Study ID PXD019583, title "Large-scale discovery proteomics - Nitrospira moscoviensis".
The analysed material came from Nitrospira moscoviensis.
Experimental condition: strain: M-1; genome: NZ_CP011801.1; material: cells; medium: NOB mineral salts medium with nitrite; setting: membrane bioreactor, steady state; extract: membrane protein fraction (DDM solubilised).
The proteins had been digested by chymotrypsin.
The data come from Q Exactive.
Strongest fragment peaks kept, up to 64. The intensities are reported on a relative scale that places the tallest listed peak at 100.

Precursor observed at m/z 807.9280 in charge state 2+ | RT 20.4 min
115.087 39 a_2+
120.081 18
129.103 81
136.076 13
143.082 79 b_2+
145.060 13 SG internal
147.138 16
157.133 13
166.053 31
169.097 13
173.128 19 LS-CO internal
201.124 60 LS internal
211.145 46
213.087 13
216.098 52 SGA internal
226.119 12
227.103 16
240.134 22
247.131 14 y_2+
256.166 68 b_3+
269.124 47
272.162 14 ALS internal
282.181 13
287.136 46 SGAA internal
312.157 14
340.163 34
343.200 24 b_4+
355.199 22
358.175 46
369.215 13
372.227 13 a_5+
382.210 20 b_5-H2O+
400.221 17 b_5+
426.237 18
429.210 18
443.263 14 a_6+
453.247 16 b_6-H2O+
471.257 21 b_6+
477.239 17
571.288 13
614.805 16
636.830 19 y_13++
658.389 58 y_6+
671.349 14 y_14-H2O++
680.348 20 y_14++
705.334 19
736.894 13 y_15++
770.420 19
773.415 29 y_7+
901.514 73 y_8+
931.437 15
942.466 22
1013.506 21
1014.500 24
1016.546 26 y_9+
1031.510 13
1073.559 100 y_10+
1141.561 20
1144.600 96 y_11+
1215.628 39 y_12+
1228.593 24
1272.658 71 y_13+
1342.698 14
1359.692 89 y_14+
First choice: AALSGAAGDKDRLAADL (confident, 99%)
PTMs: none | Elemental formula: C67H115N21O25 | Calculated monoisotopic mass: 1613.8373 Da | Intensity explained: 61% | Bonds covered: 11 of 16 | Taxon: Nitrospira moscoviensis